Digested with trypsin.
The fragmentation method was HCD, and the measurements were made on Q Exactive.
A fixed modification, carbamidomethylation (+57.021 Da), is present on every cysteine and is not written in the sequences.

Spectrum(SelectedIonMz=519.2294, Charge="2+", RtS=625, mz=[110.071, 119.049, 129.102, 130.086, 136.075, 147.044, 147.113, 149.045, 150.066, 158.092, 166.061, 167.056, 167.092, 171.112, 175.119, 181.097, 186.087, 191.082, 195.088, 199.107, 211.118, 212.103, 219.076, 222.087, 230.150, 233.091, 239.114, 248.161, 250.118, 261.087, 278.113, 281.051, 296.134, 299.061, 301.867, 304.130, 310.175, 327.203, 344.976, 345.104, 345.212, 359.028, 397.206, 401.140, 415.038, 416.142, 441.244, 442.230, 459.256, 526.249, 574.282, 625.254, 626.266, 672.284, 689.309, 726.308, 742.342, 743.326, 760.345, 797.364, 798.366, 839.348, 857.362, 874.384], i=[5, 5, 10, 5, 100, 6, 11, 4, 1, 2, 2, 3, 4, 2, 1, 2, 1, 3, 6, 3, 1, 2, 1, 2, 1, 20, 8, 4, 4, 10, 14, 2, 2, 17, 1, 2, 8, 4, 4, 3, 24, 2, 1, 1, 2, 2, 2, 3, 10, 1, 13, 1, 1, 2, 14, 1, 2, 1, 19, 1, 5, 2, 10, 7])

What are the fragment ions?
ion	m/z
y1	147.11
y2	248.16
y3	345.21
y4	459.26
y5	574.28
y6	689.31
y7	760.35
y8	874.38
b2	278.11
y1-H2O	129.10
y1-NH3	130.09
y2-H2O	230.15
y3-H2O	327.20
y4-H2O	441.24
y4-NH3	442.23
y6-NH3	672.28
y7-H2O	742.34
y7-NH3	743.33
y8-NH3	857.36
b2-NH3	261.09
a2	250.12
int. NA-CO	158.09
int. PT-CO	171.11
int. PT-H2O	181.10
int. NA	186.09
int. PT	199.11
int. NP	212.10
int. N[+0.9840]DN	345.10
int. NAN[+0.9840]D	416.14
immonium Y	136.08

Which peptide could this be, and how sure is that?
1) YNAN[+0.9840]DNPTK: 99%